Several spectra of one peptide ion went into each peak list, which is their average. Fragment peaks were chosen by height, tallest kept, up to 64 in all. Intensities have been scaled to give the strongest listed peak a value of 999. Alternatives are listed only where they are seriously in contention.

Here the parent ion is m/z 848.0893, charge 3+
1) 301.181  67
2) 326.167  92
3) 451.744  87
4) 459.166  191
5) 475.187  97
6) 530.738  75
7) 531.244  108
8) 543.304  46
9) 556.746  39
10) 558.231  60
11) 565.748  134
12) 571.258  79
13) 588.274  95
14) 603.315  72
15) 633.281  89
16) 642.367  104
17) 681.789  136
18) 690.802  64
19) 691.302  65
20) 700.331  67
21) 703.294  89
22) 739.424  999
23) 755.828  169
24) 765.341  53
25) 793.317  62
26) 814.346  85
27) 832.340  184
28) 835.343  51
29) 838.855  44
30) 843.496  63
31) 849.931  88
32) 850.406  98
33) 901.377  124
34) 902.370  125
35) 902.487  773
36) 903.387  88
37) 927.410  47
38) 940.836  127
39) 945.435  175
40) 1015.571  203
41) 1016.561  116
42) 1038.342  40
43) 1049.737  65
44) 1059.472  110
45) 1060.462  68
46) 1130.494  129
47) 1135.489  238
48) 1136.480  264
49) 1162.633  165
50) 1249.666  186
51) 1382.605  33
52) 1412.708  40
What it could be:
1) MNTQIDEINAYSFLYPVELPGK [99%]
Modifications: none | Molecular formula: C116H176N26O36S | Explained intensity: 59%
Interpreted peaks:
301.18,y3
326.17,internal PVE
451.74,y8^2
475.19,b4
543.30,y5
571.26,b5-17
588.27,b5
642.37,y6
703.29,b6
739.42,y7
814.35,b7-18
832.34,b7
902.49,y8
927.41,b8-18
945.44,b8
1015.57,y9
1016.56,y9 isotope
1059.47,b9
1060.46,b9 isotope
1130.49,b10
1162.63,y10
1249.67,y11
1412.71,y12

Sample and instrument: Material from Zea mays was analysed. The fragments were produced by CID.